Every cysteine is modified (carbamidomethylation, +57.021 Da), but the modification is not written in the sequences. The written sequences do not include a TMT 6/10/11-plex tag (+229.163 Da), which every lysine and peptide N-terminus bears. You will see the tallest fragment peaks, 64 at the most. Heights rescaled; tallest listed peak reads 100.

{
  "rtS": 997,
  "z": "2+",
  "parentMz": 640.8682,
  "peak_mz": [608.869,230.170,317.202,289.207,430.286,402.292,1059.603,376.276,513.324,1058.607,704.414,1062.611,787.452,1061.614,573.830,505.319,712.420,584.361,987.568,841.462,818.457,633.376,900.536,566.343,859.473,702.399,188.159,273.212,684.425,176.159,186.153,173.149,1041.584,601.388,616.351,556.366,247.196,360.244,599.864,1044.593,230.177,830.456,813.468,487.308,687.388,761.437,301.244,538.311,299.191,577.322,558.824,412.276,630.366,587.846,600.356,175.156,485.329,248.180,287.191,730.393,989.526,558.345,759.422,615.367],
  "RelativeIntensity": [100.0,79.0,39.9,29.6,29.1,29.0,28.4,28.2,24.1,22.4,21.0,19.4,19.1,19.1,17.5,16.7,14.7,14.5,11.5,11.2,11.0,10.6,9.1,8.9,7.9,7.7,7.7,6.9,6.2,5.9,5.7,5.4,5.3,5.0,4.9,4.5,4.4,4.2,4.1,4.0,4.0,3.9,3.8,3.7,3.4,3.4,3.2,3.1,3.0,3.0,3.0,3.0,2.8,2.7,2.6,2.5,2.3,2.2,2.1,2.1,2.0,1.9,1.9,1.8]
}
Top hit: SLM(ox)AQEK
Match probability: 0.99
Intensity explained: 64% | Bonds covered: 6 of 6 | Source protein: Amino acid transporter (Slc1a6, A0ABK0L8R0) | Protein's organism: Rattus norvegicus | Observed mass: 1279.722 Da
Peak annotations:
  230.17 intact tag
  289.21 a1
  317.20 b1
  376.28 y1
  402.29 a2
  412.28 b2-H2O
  430.29 b2
  487.31 y2-H2O
  505.32 y2
  513.32 b3-CH4SO
  577.32 b3
  584.36 b4-CH4SO
  608.87 p-CH4SO²⁺
  615.37 y3-H2O
  616.35 y3-NH3
  633.38 y3
  687.39 y4-NH3
  704.41 y4
  712.42 b5-CH4SO
  787.45 y5-CH4SO
  841.46 b6-CH4SO
  900.54 y6-CH4SO

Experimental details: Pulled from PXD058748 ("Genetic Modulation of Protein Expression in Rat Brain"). Source species: Rattus norvegicus. Sample conditions: material: whole brain. The digest was prepared with trypsin. Spectra were acquired by HCD fragmentation; the instrument was Orbitrap Fusion.